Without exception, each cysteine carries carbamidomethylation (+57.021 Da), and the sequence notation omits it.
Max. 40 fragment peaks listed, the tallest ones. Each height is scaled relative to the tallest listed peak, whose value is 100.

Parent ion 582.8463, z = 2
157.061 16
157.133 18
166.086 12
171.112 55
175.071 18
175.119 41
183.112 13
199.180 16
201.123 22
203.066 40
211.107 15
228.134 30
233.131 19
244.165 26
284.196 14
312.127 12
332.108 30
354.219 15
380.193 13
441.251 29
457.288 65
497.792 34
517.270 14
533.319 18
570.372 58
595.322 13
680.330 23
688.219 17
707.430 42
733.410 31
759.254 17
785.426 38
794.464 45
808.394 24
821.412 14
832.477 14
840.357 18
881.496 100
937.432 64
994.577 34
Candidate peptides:
1. VAISSHLGRPK, 0.99
PTMs: none; Elemental formula: C51H89N17O14; Precursor mass error: +0.5 ppm; Matched intensity: 54%; Bonds covered: 7 of 10; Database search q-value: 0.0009; Order not shown by the fragments: V1-A2, G8-R9, P10-K11
Fragment assignments:
mz,ion
244.17,y2
457.29,y4
570.37,y5
707.43,y6
354.22,y6(2+)
794.46,y7
881.50,y8
441.25,y8(2+)
994.58,y9
497.79,y9(2+)
171.11,b2
284.20,b3
595.32,b6
157.06,internal SS-H2O
175.07,internal SS
183.11,internal IS-H2O
201.12,internal IS
312.13,internal SSH

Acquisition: The protease here was trypsin. What were the spectra measured on? Q Exactive.